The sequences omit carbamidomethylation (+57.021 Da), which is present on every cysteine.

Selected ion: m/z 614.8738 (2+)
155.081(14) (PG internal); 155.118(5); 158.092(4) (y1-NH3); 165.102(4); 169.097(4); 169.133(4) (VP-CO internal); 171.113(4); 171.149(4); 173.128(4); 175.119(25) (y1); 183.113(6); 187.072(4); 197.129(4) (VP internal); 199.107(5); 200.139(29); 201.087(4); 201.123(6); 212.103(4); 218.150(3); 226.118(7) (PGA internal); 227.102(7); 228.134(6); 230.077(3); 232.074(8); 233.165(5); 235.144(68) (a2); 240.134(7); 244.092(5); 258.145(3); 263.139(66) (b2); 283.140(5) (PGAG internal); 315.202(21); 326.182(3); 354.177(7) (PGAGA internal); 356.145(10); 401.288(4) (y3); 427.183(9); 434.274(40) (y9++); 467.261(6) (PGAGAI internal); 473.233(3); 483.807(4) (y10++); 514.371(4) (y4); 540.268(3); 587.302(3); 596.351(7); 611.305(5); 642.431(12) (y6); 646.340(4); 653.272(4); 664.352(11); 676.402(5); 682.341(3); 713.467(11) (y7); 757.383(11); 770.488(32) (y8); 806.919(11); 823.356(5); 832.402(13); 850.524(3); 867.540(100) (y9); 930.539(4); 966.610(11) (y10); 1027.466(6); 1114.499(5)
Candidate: YVVPGAGAILLR (prob. 0.99)
Chemical formula: C58H97N15O14; Calculated monoisotopic mass: 1227.7339 Da; Share of listed intensity explained: 60%; Bond coverage: 8 of 11; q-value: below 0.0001; Protein's organism: Ruegeria pomeroyi

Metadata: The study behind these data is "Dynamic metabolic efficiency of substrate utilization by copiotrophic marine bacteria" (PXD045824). Species listed for the study: Alteromonas macleodii and Ruegeria pomeroyi DSS-3. Sample conditions: strain: DSS-3; material: cells; medium: glucose + acetate. Digestion of the proteins employed trypsin. For these measurements the instrument was Orbitrap Fusion.